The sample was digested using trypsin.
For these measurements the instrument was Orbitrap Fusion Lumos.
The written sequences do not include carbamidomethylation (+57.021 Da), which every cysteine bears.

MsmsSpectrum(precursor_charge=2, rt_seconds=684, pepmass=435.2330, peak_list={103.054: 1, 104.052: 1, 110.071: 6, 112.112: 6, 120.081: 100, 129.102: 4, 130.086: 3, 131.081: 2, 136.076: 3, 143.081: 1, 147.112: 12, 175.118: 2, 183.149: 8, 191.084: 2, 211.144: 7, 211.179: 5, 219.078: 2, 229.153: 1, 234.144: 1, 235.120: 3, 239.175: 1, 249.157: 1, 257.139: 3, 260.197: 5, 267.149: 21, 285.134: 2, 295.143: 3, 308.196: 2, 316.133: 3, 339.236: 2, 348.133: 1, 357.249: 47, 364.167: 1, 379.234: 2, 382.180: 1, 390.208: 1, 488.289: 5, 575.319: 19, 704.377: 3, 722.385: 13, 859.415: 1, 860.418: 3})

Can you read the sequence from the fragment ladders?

A precursor at m/z 435.2330 with charge 2+ means a neutral mass of 868.451 Da.

The y-ion series, read from the C-terminus, with a start of 19.018 (water plus a proton):
y1 147.112: +128.094 = K
y2 260.197: +113.085 = L/I
y3 357.249: +97.052 = P
y4 488.289: +131.040 = M
y5 575.319: +87.030 = S
y6 722.385: +147.066 = F
What is left from the last y ion to MH+: 147.07 = F

The b ladder begins at 1.007 (a proton) and is read from the N-terminus:
b2 295.143: +294.136 = a gap consistent with F + F
b3 382.180: +87.037 = S

The peptide that matches is FFSMPLK, with a calculated mass of 868.452 Da. Note that the steps do not separate L from I.

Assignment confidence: confident, 99%
Explained peaks:
m/z 147.112: y(1)
m/z 260.197: y(2)
m/z 357.249: y(3)
m/z 488.289: y(4)
m/z 575.319: y(5)
m/z 722.385: y(6)
m/z 295.143: b(2)
m/z 382.180: b(3)
m/z 129.102: y(1)-H2O
m/z 130.086: y(1)-NH3
m/z 339.236: y(3)-H2O
m/z 704.377: y(6)-H2O
m/z 364.167: b(3)-H2O
m/z 267.149: a(2)
m/z 183.149: internal PL-CO
m/z 191.084: internal SM-CO
m/z 211.144: internal PL
m/z 219.078: internal SM
m/z 316.133: internal SMP
m/z 104.052: immonium M
m/z 120.081: immonium F